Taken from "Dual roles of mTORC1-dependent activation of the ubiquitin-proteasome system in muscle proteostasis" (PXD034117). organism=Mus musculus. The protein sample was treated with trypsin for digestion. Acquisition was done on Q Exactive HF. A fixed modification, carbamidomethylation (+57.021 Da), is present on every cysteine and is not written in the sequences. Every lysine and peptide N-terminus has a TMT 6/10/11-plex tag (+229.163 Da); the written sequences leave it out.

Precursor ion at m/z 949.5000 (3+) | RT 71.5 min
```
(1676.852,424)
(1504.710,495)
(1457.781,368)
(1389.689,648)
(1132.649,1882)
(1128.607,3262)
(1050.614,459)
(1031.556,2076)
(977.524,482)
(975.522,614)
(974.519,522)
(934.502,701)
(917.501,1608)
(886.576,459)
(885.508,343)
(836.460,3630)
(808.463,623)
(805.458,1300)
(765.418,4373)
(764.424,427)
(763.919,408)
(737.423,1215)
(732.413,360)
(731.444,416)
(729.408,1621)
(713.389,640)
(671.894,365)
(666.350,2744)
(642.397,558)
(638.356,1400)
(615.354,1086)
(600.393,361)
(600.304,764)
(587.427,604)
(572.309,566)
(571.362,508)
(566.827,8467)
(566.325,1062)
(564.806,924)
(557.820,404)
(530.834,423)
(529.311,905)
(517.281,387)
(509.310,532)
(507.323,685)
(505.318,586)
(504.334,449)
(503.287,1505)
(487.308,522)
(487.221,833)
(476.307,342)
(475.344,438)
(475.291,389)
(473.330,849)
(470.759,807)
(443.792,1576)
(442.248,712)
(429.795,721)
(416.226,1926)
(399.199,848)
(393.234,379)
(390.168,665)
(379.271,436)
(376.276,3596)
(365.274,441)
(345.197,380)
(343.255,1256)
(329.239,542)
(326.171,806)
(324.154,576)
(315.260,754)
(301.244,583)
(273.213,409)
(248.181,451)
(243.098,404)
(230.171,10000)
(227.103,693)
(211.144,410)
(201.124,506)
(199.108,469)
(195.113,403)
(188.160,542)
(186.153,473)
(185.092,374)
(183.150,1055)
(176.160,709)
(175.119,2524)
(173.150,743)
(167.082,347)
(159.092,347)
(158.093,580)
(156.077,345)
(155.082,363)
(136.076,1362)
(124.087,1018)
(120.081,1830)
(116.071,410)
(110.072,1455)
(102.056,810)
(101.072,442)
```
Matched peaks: 175.119 = y1 +R; 416.226 = y4 +PGS; 529.311 = y5 +L; 642.397 = y6 +I; 805.458 = y7 +Y; 934.502 = y8 +E; 1031.556 = y9 +P; 1128.607 = y10 +P; 564.806 = y10^2+; 1389.689 = y12 +CT; 1504.710 = y13 +D; 587.427 = b1 +K; 379.271 = b3^2+ +GL; 886.576 = b4 +E; 443.792 = b4^2+; 509.310 = b5^2+ +M; 1132.649 = b6 +D; 566.827 = b6^2+; 615.354 = b7^2+ +P; 671.894 = b8^2+ +I; 729.408 = b9^2+ +D; 158.093 = y1-17; 399.199 = y4-17; 557.820 = b6-18^2+; 324.154 = internal-PPE; 326.171 = internal-DPI; 390.168 = internal-PEY; 487.221 = internal-PPEY; 600.304 = internal-PPEYI; 713.389 = internal-PPEYIL; 102.056 = imm. E; 136.076 = imm. Y; 230.171 = intact tag
Top hit: KGLEMDPIDCTPPEYILPGSR (firm, 99%)
Modified residues: only the fixed ones
Calculated monoisotopic mass: 2845.4760 Da
Explained intensity: 48%
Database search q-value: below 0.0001
Measured neutral mass: 2845.478 Da